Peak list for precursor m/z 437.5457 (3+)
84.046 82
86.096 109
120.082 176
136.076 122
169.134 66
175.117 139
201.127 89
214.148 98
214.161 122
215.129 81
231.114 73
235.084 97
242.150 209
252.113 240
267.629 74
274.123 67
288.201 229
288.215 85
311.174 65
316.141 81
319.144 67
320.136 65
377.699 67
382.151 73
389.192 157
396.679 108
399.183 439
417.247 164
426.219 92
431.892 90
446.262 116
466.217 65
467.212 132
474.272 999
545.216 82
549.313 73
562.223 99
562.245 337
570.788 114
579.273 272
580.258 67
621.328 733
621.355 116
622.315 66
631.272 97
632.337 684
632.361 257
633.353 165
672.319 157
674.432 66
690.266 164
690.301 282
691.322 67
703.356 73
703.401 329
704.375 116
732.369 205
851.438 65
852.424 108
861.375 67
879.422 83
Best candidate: NHFYQFGEIR (confidence 99%)
Modifications: none
Elemental formula: C61H83N17O16
Monoisotopic mass: 1309.6204 Da
Explained intensity: 46%
Protein's organism: Homo sapiens
Measured neutral mass: 1309.615 Da
Order taken from the database: N1-H2
Peaks accounted for: 474.27 -> y4 | 621.33 -> y5 | 399.18 -> b3 | 562.25 -> b4 | 690.30 -> b5 | 252.11 -> b2 | 288.20 -> y2 | 732.37 -> y6-NH3 | 120.08 -> F immonium | 417.25 -> y3 | 175.12 -> y1 | 136.08 -> Y immonium | 86.10 -> L/I immonium | 235.08 -> b2-NH3 | 545.22 -> b4-NH3 | 84.05 -> E-H2O immonium | 382.15 -> b3-NH3 | 311.17 -> y5++

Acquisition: The origin of the sample is Homo sapiens. Enzyme used for proteolysis: trypsin. Spectra were acquired on TripleTOF 5600.